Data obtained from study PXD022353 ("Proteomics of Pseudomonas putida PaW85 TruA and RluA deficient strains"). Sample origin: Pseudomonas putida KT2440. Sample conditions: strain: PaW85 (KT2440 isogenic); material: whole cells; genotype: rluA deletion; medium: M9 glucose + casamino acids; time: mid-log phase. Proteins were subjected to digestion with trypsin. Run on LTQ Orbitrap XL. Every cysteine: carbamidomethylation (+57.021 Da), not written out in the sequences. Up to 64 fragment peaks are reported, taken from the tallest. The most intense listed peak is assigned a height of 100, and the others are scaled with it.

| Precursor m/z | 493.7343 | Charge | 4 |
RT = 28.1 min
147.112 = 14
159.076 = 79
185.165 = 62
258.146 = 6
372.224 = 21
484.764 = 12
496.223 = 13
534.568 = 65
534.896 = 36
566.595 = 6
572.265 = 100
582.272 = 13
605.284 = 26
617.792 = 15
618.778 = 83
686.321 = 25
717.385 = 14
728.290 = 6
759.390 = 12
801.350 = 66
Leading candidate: SAVIDDHAHGHDHAHGPAK (0.99)
Mods: none
Chemical formula: C83H122N30O27
Calculated mass: 1970.9096 Da
Backbone bonds with an ion: 10 of 18
Organism: Pseudomonas putida
Neutral mass: 1970.908 Da
Order taken from the database: S1-A2, H9-D12, H13-H15, G16-A18
Peak assignments: y1 147.112, y4 372.224, y7 717.385, y11++ 582.272, y12++ 617.792, y13++ 686.321, y14+++ 496.223, y15++ 801.350, y15+++ 534.568, y16+++ 572.265, y17+++ 605.284, b2 159.076, b3 258.146